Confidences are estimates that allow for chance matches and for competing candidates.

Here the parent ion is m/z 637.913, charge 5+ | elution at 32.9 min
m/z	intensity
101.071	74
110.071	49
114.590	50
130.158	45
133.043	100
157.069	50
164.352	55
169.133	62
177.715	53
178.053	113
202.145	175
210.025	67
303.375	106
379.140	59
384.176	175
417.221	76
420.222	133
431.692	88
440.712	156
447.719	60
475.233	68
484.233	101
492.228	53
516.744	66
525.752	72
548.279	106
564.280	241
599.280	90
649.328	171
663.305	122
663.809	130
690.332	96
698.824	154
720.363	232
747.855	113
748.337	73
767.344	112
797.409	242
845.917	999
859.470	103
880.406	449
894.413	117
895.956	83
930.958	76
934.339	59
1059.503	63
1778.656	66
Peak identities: y3 +NQR (417.221) | y7 (894.413) | y7(2+) (447.719) | y11(2+) (690.332) | y12(2+) +D (747.855) | y14(2+) +PV (845.917) | y14(3+) (564.280) | y16(2+) +AV (930.958) | y18(2+) +EQ (1059.503) | b6 (767.344) | b6(2+) (384.176) | b7(2+) +I (440.712) | b8(2+) +S (484.233) | b10(2+) +TE (599.280) | b11(2+) +Q (663.305) | b12(2+) +A (698.824) | b8-H2O(2+) (475.233) | b9-H2O(2+) (525.752) | Imm-Q (101.071) | Imm-H (110.071) | b11(2+) isotope (663.809)
Suggested sequence: HRTENEISTEQAVPVDTLRDPQHDNQR (90%)
PTMs: none
Molecular formula: C130H209N45O49
Share of listed intensity explained: 52%
Bonds covered: 12 of 26
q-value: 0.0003

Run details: The peptides come from proteins digested with trypsin. The measurements used Q Exactive as the mass spectrometer and HCD for fragmentation.